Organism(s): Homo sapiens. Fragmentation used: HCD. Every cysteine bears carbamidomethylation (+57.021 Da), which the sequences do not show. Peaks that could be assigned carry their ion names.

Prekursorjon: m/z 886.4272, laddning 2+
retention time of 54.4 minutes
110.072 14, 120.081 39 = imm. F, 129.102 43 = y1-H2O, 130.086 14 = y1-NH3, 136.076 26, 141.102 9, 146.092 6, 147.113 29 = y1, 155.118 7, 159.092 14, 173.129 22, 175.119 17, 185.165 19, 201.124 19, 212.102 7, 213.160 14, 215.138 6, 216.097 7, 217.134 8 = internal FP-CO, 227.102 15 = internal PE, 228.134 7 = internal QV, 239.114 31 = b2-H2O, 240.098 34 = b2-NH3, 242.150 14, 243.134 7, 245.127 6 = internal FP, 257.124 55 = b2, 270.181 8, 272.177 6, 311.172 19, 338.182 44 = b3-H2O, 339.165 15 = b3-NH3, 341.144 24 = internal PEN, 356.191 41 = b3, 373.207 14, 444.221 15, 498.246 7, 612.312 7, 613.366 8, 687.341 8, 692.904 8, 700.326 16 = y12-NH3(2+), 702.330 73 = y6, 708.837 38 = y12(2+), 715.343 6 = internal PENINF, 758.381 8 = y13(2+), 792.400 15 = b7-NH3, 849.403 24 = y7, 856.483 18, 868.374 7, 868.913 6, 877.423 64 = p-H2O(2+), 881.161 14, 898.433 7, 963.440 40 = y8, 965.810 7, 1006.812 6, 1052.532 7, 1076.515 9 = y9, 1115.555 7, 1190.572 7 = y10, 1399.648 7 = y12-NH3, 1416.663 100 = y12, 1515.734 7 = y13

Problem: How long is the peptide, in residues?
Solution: The peptide is 15 residues long.

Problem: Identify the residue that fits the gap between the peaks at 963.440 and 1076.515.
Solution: The gap is 113.075, which matches leucine or isoleucine (L/I), residue mass 113.084.

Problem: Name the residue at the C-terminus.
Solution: Lysine (K)

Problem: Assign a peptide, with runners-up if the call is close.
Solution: QQVPENINFPAEEEK, 0.99

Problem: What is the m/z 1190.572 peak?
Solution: You are looking at y10 at m/z 1190.572, which corresponds to the last 10 residues (NINFPAEEEK), charge 1+.

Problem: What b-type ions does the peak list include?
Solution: b2 and b3.

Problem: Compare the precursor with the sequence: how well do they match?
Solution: The theoretical m/z is 886.4285, which gives an error of -1.5 ppm.

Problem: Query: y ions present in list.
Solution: y1, y6, y7, y8, y9, y10, y12 and y13.